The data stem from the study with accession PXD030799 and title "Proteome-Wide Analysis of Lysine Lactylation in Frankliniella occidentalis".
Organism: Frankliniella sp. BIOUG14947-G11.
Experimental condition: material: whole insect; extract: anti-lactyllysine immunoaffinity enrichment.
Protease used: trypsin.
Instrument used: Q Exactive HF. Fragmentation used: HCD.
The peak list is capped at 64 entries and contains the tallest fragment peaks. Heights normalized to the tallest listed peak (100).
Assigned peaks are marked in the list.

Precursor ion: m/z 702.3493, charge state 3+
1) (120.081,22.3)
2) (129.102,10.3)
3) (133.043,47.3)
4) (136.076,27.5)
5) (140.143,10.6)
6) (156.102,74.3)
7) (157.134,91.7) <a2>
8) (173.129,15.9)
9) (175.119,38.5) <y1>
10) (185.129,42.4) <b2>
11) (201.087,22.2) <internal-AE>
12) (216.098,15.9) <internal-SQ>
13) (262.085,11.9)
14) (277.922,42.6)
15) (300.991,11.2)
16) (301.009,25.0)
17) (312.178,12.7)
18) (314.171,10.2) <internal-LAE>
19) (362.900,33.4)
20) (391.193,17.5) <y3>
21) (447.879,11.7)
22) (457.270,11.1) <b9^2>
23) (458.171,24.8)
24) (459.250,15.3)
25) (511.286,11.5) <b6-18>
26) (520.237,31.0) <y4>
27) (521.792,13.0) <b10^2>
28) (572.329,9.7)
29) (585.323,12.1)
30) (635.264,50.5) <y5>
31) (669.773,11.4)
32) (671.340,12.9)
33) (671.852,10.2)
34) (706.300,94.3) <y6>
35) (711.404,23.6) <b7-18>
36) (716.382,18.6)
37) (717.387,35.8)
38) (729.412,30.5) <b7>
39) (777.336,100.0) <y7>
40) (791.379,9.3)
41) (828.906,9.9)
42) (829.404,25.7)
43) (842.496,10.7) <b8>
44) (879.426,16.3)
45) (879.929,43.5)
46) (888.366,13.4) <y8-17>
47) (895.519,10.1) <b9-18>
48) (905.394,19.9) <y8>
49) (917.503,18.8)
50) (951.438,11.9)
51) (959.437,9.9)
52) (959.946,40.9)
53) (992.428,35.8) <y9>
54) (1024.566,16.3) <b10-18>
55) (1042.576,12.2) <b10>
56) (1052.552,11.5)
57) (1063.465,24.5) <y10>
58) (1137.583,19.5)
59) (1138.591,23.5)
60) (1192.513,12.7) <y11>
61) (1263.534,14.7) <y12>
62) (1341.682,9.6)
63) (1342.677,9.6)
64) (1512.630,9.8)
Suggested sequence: LATATAK(lac)LAEASQAADESER (confidence 90%)
Formula: C86H145N25O36 | Precursor error: -1.1 ppm | Share of listed intensity explained: 50% | Cleavages seen: 13 of 19 | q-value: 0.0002 | Measured neutral mass: 2104.026 Da | Residues whose order the peaks leave open: L1-A2, T3-K7, S18-E19